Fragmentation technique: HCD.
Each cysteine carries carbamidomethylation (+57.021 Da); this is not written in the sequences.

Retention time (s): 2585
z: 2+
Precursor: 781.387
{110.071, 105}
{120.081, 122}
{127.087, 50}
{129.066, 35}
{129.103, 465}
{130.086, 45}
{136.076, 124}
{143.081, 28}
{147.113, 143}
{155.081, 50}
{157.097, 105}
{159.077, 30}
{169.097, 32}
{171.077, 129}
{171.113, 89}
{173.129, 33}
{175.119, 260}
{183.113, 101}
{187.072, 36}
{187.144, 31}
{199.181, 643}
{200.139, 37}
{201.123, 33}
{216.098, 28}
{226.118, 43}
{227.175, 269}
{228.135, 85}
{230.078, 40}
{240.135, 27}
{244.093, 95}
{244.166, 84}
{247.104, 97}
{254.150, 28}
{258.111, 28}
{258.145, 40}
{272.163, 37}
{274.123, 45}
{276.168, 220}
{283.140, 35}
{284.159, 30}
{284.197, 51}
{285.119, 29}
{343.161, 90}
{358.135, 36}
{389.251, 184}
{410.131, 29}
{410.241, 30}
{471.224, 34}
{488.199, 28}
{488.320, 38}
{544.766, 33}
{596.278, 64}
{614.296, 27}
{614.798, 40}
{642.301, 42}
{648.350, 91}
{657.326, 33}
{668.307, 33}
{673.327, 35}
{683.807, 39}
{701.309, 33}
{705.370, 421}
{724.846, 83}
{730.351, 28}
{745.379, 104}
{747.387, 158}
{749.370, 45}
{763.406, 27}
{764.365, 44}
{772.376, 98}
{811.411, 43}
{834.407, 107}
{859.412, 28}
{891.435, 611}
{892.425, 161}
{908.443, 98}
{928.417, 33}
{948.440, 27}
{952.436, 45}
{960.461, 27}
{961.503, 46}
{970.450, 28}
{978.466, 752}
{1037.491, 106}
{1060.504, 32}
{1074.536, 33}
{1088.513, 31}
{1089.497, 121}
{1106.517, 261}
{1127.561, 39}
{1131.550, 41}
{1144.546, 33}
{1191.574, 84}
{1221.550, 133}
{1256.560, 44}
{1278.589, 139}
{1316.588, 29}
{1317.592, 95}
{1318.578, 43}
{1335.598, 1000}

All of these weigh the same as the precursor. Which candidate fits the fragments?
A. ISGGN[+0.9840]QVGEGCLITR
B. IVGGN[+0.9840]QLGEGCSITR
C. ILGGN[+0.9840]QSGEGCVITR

(C)

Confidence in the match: confident, 99%
Peaks accounted for:
- 159.077: GE-CO internal
- 171.113: LG internal
- 175.119: y1
- 187.072: GE internal
- 199.181: a2
- 216.098: QS internal
- 227.175: b2
- 228.135: LGG internal
- 230.078: GGN[+0.9840] internal
- 244.093: N[+0.9840]Q internal
- 276.168: y2
- 284.197: b3
- 343.161: LGGN[+0.9840] internal
- 358.135: GGN[+0.9840]Q internal
- 389.251: y3
- 488.320: y4
- 544.766: y10-H2O^2
- 648.350: y5
- 668.307: y13^2
- 705.370: y6
- 724.846: y14^2
- 772.376: prec-H2O^2
- 834.407: y7
- 891.435: y8
- 960.461: y9-H2O
- 978.466: y9
- 1088.513: y10-H2O
- 1089.497: y10-NH3
- 1106.517: y10
- 1221.550: y11
- 1278.589: y12
- 1317.592: y13-H2O
- 1318.578: y13-NH3
- 1335.598: y13